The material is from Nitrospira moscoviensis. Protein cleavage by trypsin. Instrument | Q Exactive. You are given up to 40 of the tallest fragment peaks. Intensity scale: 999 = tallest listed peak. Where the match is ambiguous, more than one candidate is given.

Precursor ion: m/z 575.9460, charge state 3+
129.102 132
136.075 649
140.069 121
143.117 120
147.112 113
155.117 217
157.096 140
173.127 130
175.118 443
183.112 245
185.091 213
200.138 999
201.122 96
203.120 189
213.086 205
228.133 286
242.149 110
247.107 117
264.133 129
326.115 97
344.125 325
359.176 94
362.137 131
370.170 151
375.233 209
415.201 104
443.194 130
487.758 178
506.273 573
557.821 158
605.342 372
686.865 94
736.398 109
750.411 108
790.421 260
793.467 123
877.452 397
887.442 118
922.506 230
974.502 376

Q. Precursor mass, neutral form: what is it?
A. From (m/z − 1.00728) × 3 we get 1724.816 Da.

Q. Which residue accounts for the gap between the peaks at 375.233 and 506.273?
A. The spacing of 131.040 matches methionine (M), whose residue mass is 131.040.

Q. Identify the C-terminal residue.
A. Arginine, symbol R.

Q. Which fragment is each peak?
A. 175.118: y1 +R | 375.233: y3 +TV | 506.273: y4 +M | 605.342: y5 +V | 790.421: y7 +GQ | 877.452: y8 +S | 974.502: y9 +P | 487.758: y9++ | 362.137: b3 +ETM | 213.086: b2-H2O | 344.125: b3-H2O | 443.194: b4-H2O | 157.096: internal PS-CO | 173.127: internal TV-CO | 183.112: internal TV-H2O | 185.091: internal PS | 200.138: internal VQ-CO | 201.122: internal TV | 228.133: internal VQ | 359.176: internal MVQ | 370.170: internal PSGQ | 136.075: immonium Y

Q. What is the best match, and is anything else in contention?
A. ETMVQYPSGQVMTVR
Est. probability: 0.99

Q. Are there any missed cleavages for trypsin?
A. Missed sites: 0.

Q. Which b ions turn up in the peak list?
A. b3.